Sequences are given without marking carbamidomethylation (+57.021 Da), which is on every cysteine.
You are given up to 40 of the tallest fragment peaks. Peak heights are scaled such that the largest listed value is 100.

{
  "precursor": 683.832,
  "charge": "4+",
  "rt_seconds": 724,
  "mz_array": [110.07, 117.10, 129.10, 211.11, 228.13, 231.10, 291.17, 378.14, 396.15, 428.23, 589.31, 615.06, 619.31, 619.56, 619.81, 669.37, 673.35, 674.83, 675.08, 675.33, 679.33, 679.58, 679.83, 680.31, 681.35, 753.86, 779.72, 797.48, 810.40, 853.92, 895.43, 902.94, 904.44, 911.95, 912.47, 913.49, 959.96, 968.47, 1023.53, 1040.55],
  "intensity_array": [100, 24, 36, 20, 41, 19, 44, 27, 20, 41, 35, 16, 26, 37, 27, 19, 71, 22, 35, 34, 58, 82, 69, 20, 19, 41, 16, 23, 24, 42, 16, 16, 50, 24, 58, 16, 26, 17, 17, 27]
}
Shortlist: unassigned
Neutral mass: 2731.299 Da

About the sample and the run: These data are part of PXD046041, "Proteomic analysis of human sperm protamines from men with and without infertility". Species sampled: Homo sapiens. Experimental condition: material: sperm; extract: acid-extracted protamines, gel bands of protamine 1 and 2. Proteolytic enzyme: trypsin. The instrument in this experiment was Orbitrap Fusion Lumos.